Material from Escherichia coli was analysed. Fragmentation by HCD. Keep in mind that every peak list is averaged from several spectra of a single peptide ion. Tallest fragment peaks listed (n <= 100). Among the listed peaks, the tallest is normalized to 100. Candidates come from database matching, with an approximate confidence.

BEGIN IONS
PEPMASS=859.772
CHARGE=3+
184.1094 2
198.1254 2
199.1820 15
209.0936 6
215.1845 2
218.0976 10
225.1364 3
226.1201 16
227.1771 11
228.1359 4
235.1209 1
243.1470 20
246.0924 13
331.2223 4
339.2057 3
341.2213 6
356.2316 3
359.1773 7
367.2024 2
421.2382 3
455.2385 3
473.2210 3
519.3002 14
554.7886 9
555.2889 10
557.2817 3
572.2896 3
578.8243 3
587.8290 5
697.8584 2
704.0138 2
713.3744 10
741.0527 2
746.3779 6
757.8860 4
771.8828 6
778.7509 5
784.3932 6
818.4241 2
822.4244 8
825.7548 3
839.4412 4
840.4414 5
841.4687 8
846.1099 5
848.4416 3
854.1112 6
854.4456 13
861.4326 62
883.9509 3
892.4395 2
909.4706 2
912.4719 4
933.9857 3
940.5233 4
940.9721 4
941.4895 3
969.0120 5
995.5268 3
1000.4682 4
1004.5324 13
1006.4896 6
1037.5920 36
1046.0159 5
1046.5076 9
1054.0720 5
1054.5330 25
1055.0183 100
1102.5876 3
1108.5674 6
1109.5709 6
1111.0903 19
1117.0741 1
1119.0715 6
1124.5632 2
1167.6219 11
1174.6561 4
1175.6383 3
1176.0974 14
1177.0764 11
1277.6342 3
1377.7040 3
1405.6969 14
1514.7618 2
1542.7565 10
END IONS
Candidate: ILNKPMN(+0.98)MQLLGDAQPHTGGERR, probability 80%; or none of these, probability 20%
What each peak is: a2 at 199.1820; b2 at 227.1771; y2 at 331.2223; b3 at 341.2213; internal LNK at 356.2316; y8(2+) at 455.2385; y10(2+) at 554.7886; y10(2+) 13C at 555.2889; y5-NH3 at 557.2817; y20(3+) at 746.3779; y21(3+) at 784.3932; precursor-NH3(3+) at 854.1112; precursor-NH3(3+) 13C at 854.4456; y8-NH3 at 892.4395; y8 at 909.4706; y17(2+) at 940.9721; y17(2+) 13C at 941.4895; y18(2+) at 1006.4896; y19-H2O(2+) at 1046.0159; y19-NH3(2+) at 1046.5076; b9-NH3 at 1054.5330; y19(2+) at 1055.0183; y10 at 1108.5674; y10 13C at 1109.5709; y20(2+) at 1119.0715; y21(2+) at 1176.0974